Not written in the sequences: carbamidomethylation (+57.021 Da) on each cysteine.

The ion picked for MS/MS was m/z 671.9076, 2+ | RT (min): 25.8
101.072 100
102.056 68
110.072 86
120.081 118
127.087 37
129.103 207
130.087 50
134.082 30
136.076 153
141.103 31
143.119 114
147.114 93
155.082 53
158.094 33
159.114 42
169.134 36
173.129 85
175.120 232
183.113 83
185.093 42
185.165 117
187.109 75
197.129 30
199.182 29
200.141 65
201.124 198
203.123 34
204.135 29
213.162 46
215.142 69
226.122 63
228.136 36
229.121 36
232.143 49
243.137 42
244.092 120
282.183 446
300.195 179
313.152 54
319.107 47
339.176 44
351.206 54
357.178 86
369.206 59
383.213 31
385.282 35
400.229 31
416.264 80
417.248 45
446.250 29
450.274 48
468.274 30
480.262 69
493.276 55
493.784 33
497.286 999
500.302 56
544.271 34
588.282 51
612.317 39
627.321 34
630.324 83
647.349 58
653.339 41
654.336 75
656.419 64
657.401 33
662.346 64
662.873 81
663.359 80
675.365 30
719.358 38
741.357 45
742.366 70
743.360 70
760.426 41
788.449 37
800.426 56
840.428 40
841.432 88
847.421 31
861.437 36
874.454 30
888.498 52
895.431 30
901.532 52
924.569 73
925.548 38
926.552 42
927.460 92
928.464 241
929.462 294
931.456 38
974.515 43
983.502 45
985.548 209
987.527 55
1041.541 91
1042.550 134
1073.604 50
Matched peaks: 147.114: y1 | 204.135: y2 | 675.365: y6 | 788.449: y7 | 901.532: y8 | 243.137: b2 | 129.103: y1-H2O | 130.087: y1-NH3 | 187.109: y2-NH3 | 102.056: a1 | 215.142: a2 | 101.072: imm(Q)
Assignment: EIAKLITLEQGK (fairly confident, 90%)
Elemental formula: C60H107N15O19 | Calculated mass: 1341.7868 Da | Intensity explained: 10% | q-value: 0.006 | Protein: Methylmalonate-semialdehyde/malonate-semialdehyde dehydrogenase [acylating], mitochondrial (ALDH6A1, Q02252) | Residues: 118-129 | Species: Homo sapiens | Order not shown by the fragments: E1-I2, A3-K4, T7-Q10
Probably co-isolated: LSVISVEDPPQR [z=2] - 175.120: y1 | 201.124: b2 | 400.229: y3 | 497.286: y4 | 741.357: y6 | 840.428: y7 | 927.460: y8

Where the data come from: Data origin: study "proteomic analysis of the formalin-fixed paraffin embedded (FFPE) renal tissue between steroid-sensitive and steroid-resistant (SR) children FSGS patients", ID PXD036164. Species of origin: Homo sapiens. Sample details: material: kidney biopsy, formalin-fixed paraffin-embedded; clinical group: focal segmental glomerulosclerosis (children). Protease for the digest: trypsin. MS instrument: Q Exactive HF | fragmentation: HCD.